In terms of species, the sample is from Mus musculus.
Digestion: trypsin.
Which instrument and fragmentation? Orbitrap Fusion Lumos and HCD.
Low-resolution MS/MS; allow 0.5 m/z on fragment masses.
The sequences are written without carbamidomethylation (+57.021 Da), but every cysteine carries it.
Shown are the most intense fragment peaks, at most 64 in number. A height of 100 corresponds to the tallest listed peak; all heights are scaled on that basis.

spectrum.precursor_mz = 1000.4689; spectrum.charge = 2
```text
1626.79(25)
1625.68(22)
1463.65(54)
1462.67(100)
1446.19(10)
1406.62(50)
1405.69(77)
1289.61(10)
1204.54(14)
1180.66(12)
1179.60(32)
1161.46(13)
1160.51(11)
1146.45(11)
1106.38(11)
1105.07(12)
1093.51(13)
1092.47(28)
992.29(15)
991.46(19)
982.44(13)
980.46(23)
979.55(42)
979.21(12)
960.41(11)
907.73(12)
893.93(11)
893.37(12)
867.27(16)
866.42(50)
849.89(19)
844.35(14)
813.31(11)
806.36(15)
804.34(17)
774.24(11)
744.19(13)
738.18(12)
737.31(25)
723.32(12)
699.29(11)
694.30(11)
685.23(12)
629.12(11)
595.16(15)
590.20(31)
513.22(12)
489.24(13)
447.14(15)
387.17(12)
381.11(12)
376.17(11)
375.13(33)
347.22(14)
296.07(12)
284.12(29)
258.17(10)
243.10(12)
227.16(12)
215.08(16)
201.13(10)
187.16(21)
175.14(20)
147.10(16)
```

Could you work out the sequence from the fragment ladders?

A precursor at m/z 1000.4689 with charge 2+ means a neutral mass of 1998.923 Da.

For the y series, read from the C-terminus and start from water plus a proton (19.018):
y1 175.14: +156.12 = R
y3 489.24: +314.10 = a gap that fits K/Q + W (order open)
y4 590.20: +100.96 = T
y5 737.31: +147.11 = F
y6 866.42: +129.11 = E
y7 979.55: +113.13 = L/I
y8 1092.47: +112.92 = L/I
y9 1179.60: +87.13 = S
y11 1405.69: +226.09 = a gap that fits E + P, or L/I + L/I (order open)
y12 1462.67: +56.98 = G
y13 1625.68: +163.01 = Y
How far from the last y ion to MH+? 374.25 = a gap (residues unknown)

b series from the N-terminal end, starting value H+ (1.007):
b2 215.08: +214.07 = a gap that fits D + V, or L/I + T (order open)
b3 375.13: +160.05 = C(+57.02)
b5 595.16: +220.03 = a gap that fits G + Y (order open)

Sequence with mass gaps: {214.07}CYG{226.09}SLLEFT{314.10}R. L is written for L/I.

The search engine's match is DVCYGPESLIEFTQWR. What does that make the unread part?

The gap of 214.07 is DV, calculated 214.095.
The gap of 226.09 is PE, calculated 226.095.
The gap of 314.10 is QW, calculated 314.138.
The peptide's calculated mass is 1998.915 Da.

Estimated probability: 0.99
Annotation: 175.14 -> y(1) | 489.24 -> y(3) | 590.20 -> y(4) | 737.31 -> y(5) | 866.42 -> y(6) | 979.55 -> y(7) | 1092.47 -> y(8) | 1179.60 -> y(9) | 1405.69 -> y(11) | 1462.67 -> y(12) | 1625.68 -> y(13) | 813.31 -> y(13)^2 | 893.37 -> y(14)^2 | 215.08 -> b(2) | 375.13 -> b(3) | 595.16 -> b(5) | 187.16 -> a(2) | 347.22 -> a(3) | 991.46 -> prec-H2O^2 | 376.17 -> b(3) iso1 | 738.18 -> y(5) iso1 | 867.27 -> y(6) iso1 | 980.46 -> y(7) iso1 | 1093.51 -> y(8) iso1 | 1180.66 -> y(9) iso1 | 1406.62 -> y(11) iso1 | 1463.65 -> y(12) iso1 | 1626.79 -> y(13) iso1